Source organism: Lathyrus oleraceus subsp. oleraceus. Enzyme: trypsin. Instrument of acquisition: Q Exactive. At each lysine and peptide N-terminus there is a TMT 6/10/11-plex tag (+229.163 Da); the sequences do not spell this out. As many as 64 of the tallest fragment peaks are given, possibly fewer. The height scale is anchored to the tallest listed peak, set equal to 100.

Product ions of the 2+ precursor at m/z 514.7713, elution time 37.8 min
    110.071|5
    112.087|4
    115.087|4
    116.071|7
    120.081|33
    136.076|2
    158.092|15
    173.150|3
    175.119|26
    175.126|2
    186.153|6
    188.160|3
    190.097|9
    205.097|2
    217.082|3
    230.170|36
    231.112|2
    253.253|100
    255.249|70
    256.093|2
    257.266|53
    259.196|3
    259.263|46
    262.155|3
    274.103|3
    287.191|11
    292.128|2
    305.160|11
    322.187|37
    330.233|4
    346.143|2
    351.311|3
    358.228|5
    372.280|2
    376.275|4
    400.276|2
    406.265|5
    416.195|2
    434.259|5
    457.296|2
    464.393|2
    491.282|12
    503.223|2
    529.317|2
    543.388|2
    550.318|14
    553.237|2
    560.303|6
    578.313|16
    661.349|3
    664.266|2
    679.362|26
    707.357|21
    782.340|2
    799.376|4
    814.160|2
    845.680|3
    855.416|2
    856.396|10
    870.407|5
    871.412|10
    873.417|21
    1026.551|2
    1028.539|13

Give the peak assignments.
175.119: y1; 322.187: y2; 287.191: b1; 434.259: b2; 491.282: b3; 578.313: b4; 707.357: b5; 158.092: y1-17; 305.160: y2-17; 560.303: b4-18; 259.196: a1; 406.265: a2; 550.318: a4; 679.362: a5; 1028.539: p; 256.093: GSE-18 internal; 274.103: GSE internal; 292.128: FGS internal; 112.087: imm. R-17; 120.081: imm. F; 230.170: cleaved tag

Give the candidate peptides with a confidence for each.
GFGSEFR
How sure: 98%
Also possible: none

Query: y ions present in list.
y1 and y2.

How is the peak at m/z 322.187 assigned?
The ion y2 gives the peak at m/z 322.187; it corresponds to the last 2 residues (FR), charge 1+.